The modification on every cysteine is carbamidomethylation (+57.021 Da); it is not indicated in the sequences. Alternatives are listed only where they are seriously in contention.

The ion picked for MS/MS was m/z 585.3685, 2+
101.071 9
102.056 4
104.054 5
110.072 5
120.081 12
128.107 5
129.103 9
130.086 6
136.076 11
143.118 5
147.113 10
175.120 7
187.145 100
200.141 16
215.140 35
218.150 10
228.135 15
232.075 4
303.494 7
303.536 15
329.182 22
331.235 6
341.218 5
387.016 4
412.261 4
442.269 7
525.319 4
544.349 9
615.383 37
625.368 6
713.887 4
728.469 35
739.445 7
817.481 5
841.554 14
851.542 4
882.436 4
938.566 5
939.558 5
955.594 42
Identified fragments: y1-H2O = 129.10; y1-NH3 = 130.09; y1 = 147.11; a2 = 187.15; y2-H2O = 200.14; b2 = 215.14; y2 = 218.15; internal-LN = 228.14; b3 = 329.18; y3 = 331.24; internal-LNL = 341.22; b4 = 442.27; y5 = 544.35; y6 = 615.38; y7 = 728.47; y8 = 841.55; y9-NH3 = 938.57; y9 = 955.59
Peptide matches:
* TLNLLANVLAK (prob. 99%)
Formula: C53H96N14O15; Monoisotopic mass: 1168.7180 Da; Precursor mass error: +3.8 ppm; Share of listed intensity explained: 74%; Cleavages seen: 8 of 10; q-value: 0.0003; Residues the ladder does not order: T1-L2, N7-V8

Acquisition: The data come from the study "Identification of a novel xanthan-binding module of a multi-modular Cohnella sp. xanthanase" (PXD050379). Sampled organism(s): Cohnella sp. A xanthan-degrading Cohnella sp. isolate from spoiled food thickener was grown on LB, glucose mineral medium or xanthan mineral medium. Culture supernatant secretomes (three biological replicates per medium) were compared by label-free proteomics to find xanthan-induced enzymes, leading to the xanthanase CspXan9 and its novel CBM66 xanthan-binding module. Sample details: strain: 56 VKM B-36720; genome: JAZDQE000000000; material: culture supernatant (secretome); extract: in-gel tryptic digest. Protein cleavage by trypsin. Peptides were fragmented with HCD and the spectra were recorded on Q Exactive HF.